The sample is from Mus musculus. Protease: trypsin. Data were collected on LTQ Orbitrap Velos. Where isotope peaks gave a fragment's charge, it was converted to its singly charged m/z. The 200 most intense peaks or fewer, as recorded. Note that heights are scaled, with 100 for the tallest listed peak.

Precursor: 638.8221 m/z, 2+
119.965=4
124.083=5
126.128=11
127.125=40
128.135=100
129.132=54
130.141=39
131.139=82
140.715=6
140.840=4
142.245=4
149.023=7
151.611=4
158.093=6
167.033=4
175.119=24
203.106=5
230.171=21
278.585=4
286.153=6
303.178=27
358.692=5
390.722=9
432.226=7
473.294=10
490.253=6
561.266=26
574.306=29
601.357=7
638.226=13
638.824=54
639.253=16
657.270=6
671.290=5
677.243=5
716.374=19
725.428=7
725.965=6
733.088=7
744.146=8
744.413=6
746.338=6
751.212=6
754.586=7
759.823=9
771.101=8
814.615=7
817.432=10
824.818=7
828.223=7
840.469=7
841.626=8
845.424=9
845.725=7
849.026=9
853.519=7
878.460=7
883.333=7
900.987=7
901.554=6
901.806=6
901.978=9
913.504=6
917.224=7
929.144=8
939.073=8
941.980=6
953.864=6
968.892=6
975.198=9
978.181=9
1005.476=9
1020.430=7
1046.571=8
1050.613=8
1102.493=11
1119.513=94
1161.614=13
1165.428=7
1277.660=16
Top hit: DK(+229.16)QDEEQR
Estimated confidence: secure, 99%
Not ruled out: none
PTMs: a TMT 6/10/11-plex tag on K2
Calculated monoisotopic mass: 1275.6258 Da
Precursor error: +3.0 ppm
Share of listed intensity explained: 52%
Cleavages seen: 7 of 7
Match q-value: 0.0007
Organism: Mus musculus
Neutral mass: 1275.630 Da
Residues the ladder does not order: none
Peak labels: 126.128 (reporter); 127.125 (reporter); 128.135 (reporter); 129.132 (reporter); 130.141 (reporter); 131.139 (reporter); 158.093 (y1-NH3+); 175.119 (y1+); 230.171 (cleaved tag); 286.153 (y2-NH3+); 303.178 (y2+); 358.692 (b4++); 432.226 (y3+); 473.294 (b2+); 561.266 (y4+); 601.357 (b3+); 638.824 (precursor++); 716.374 (b4+); 817.432 (a5+); 845.424 (b5+); 1161.614 (y7+)